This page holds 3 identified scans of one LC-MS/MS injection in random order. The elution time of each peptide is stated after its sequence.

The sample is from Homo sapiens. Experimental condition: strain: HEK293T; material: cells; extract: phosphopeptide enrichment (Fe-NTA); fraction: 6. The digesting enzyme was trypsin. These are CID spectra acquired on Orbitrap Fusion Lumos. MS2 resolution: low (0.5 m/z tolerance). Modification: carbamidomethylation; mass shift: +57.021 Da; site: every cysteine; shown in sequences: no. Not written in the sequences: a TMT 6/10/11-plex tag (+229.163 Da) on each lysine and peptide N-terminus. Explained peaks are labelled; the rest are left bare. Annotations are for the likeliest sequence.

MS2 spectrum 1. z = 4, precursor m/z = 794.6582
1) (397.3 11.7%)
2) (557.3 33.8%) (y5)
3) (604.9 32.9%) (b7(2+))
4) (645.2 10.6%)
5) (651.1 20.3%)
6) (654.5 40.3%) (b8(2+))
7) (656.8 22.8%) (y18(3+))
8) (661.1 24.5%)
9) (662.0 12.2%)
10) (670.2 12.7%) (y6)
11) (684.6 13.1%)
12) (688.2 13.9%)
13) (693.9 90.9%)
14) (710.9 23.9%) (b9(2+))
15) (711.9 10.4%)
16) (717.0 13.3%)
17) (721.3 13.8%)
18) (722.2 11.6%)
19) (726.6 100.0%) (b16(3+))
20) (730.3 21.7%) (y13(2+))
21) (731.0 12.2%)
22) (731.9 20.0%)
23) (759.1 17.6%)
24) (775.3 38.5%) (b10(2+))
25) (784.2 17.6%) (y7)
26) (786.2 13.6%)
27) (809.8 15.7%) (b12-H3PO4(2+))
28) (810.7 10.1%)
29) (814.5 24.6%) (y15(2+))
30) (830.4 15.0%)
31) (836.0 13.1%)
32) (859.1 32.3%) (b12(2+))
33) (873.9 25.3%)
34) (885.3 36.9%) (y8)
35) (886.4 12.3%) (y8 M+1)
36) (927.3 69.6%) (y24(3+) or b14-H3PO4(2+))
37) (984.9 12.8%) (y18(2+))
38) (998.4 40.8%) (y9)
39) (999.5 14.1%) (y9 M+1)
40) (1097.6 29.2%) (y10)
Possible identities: {"S(+79.97)PNREWEVLQPAPHQVITNLPEGVR": "high, 99%"}
RT: 78.6 min

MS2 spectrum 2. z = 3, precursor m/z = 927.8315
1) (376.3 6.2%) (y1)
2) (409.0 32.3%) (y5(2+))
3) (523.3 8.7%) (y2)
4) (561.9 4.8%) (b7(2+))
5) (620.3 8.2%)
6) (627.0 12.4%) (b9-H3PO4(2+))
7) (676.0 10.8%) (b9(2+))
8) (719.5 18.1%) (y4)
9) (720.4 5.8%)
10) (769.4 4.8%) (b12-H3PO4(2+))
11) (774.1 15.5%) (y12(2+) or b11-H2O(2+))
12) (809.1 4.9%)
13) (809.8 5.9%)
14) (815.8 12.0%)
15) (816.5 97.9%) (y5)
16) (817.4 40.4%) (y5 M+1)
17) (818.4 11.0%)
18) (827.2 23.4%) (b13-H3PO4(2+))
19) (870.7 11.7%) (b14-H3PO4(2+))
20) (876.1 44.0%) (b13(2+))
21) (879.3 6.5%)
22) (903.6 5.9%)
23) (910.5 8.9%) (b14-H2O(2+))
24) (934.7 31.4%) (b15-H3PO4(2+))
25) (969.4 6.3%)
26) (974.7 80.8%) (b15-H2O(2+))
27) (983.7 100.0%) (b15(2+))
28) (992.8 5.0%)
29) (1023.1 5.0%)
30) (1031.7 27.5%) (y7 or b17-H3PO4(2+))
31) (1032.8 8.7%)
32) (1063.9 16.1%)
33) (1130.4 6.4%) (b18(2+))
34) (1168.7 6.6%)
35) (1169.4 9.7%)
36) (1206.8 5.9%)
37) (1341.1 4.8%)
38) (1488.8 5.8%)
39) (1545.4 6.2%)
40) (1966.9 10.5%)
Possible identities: {"VS(+79.97)LERLDLDLTADSQPPVFK": "high, 98%"}
RT: 104.8 min

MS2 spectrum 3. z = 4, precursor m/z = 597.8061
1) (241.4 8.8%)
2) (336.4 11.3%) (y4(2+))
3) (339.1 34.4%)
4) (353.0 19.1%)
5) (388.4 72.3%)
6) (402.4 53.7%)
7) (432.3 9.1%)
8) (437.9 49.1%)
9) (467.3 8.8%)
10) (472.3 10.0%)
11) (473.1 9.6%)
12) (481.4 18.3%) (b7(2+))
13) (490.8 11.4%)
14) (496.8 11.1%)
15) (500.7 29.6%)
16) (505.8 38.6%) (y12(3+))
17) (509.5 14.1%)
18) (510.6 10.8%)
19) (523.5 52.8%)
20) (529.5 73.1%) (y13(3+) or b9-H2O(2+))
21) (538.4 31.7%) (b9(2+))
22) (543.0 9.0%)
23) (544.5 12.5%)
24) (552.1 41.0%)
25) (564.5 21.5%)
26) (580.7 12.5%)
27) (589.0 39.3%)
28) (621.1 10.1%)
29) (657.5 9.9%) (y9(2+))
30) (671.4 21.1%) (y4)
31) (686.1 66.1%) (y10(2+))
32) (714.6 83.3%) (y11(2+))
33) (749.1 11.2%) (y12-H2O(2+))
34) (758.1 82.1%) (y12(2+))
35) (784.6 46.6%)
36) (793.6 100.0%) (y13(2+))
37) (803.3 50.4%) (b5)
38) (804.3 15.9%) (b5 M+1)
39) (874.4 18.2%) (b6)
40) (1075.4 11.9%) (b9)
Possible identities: {"LS(+79.97)PPVASGGIPHQS(+79.97)PPTK": "fairly high, 95%"}
RT: 54.8 min